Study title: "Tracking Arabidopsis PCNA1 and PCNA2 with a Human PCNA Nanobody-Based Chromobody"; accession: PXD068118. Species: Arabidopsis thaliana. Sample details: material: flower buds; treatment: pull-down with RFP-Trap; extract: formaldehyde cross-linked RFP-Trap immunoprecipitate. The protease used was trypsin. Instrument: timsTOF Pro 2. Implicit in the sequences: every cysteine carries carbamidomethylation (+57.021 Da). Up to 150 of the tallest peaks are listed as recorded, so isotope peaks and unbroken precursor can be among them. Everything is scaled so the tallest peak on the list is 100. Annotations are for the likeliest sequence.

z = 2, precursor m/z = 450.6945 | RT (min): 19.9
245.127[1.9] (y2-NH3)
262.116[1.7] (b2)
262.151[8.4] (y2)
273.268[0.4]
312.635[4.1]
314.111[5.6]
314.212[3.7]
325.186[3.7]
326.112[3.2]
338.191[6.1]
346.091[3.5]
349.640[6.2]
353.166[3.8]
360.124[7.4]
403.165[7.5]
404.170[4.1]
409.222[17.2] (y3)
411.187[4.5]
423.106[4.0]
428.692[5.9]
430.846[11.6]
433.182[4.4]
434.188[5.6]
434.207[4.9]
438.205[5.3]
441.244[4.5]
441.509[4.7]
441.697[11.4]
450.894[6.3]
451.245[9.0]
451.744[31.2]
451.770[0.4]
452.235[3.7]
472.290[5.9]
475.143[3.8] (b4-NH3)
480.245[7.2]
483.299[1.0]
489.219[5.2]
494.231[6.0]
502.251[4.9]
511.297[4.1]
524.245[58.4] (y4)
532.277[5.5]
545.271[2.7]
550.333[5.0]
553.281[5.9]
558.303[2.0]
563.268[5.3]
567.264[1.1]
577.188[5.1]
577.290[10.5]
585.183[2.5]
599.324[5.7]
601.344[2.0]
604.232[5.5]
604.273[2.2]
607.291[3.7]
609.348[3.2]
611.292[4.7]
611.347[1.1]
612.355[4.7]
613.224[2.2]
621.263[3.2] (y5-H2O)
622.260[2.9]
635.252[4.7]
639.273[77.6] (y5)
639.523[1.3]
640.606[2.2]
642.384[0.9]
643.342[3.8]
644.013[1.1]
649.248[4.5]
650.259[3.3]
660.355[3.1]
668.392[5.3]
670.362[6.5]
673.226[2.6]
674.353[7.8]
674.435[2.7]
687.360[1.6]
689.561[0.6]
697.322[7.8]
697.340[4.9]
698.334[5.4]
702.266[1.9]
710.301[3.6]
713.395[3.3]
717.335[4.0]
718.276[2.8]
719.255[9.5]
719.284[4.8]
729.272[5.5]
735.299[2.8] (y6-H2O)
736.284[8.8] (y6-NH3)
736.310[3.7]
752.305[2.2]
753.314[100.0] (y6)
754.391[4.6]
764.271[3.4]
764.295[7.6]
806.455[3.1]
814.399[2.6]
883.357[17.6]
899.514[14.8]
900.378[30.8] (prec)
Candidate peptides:
1. FNDDFSR - 99%
Modifications: none
Intensity explained: 41%
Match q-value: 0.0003
From protein: Beta-galactosidase (lacZ, P00722)
Protein positions: 232-238
Taxon: Escherichia coli
Observed mass: 899.374 Da
Order taken from the database: S6-R7